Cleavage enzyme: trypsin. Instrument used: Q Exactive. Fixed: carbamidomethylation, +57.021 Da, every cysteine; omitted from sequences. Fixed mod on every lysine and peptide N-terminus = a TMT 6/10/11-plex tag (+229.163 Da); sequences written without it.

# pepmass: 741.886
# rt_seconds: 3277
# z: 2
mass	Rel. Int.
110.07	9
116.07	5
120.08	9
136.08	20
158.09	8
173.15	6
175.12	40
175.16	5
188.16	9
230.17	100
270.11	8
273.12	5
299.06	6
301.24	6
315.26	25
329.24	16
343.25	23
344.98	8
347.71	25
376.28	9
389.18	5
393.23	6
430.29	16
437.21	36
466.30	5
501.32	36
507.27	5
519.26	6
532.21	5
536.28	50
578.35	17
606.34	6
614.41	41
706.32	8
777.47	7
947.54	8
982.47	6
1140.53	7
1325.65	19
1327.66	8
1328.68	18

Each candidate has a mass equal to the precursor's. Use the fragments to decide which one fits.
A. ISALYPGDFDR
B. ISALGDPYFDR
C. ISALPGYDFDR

ISALYPGDFDR, choice A.

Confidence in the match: 0.99
Ions assigned: 120.08 = imm. F | 136.08 = imm. Y | 158.09 = y1-17 | 175.12 = y1 | 230.17 = whole tag | 270.11 = int PGD | 273.12 = y2-17 | 315.26 = a1 | 343.25 = b1 | 430.29 = b2 | 437.21 = y3 | 501.32 = b3 | 532.21 = int PGDFD | 614.41 = b4 | 706.32 = y6 | 777.47 = b5 | 982.47 = y8 | 1140.53 = y10